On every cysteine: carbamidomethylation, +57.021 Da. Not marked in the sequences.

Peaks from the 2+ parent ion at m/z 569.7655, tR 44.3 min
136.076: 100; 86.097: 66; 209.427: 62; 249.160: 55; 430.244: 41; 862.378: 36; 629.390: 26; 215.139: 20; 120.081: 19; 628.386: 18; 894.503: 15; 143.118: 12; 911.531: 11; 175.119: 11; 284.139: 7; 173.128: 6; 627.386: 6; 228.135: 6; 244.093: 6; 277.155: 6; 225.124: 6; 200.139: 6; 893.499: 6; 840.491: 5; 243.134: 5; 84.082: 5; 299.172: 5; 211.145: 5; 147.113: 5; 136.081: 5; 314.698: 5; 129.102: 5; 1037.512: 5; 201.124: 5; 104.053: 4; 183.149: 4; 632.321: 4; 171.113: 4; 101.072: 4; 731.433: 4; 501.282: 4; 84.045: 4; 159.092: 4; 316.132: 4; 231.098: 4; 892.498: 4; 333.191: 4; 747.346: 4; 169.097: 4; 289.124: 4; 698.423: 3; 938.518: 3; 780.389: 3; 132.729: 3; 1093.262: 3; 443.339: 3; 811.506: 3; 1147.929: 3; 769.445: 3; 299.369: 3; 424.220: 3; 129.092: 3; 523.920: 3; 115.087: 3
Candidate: YIDDMAPWK (confidence 99%)
Mass error: -0.0 ppm
Cleavages seen: 7 of 8
Protein: Methionine--tRNA ligase (metG, Q55729)
Location: 431-439
What each peak is:
mz,ion
136.076,Imm-Y
86.097,Imm-L/I
249.160,a2
430.244,y3
862.378,y7
284.139,int PW
277.155,b2
84.082,Imm-K-NH3
147.113,y1
129.102,y1-H2O
104.053,Imm-M
632.321,y5
501.282,y4
159.092,Imm-W
333.191,y2
747.346,y6
169.097,int AP

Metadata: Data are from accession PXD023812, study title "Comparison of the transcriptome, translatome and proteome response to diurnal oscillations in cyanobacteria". organism=Synechocystis sp. PCC 6803 substr. GT-I. Sample details: strain: PCC 6803 substrain GT-I; material: cells; medium: BG-11; setting: turbidostat photobioreactor, artificial day-night light regime, 7% CO2. The protein sample was treated with trypsin for digestion. Instrument = Q Exactive HF; fragmentation = HCD.